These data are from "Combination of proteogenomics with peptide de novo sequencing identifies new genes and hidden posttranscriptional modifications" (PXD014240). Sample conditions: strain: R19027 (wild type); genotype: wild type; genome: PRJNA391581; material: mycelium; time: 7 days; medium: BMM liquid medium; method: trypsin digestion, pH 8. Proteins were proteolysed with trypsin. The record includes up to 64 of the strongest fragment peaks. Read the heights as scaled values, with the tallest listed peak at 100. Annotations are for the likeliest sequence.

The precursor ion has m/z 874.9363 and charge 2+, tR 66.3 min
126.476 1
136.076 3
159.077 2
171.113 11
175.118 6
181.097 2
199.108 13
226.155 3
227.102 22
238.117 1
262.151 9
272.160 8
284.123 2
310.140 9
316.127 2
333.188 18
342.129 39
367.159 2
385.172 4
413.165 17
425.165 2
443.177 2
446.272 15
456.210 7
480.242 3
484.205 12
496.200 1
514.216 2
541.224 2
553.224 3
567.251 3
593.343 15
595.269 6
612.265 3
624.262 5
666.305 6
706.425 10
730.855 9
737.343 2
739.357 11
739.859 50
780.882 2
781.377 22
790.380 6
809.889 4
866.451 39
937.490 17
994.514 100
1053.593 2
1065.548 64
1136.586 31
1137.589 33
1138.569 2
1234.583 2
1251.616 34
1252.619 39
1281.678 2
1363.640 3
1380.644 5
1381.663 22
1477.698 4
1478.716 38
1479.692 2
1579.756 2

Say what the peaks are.
175.118 y1, 262.151 y2, 333.188 y3, 446.272 y4, 593.343 y5, 706.425 y6, 866.451 y7, 937.490 y8, 994.514 y9, 1065.548 y10, 1136.586 y11, 1251.616 y12, 1380.644 y13, 1477.698 y14, 739.357 y14^2+, 171.113 b2, 272.160 b3, 1234.583 y12-NH3, 1363.640 y13-NH3, 780.882 y15-H2O^2+, 781.377 y15-NH3^2+, 480.242 b5-H2O, 595.269 b6-H2O, 666.305 b7-H2O, 737.343 b8-H2O, 159.077 int(GT), 181.097 int(TP-H2O), 199.108 int(TP), 227.102 int(PE), 342.129 int(PED), 385.172 int(GTPE), 413.165 int(PEDA), 443.177 int(TPED), 484.205 int(PEDAA), 541.224 int(PEDAAG), 1137.589 y11 13C, 1252.619 y12 13C

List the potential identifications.
IGTPEDAAGAC[+57.0215]LFLASR
Estimated probability: 0.99

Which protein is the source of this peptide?
Ketoreductase domain-containing protein (SMACR_08374, A0A8S8ZRU2), residues 270 to 286.

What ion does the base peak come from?
The ion at m/z 994.514 is y9, corresponding to the last 9 residues (GACLFLASR), charge 1+.

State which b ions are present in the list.
b2 and b3.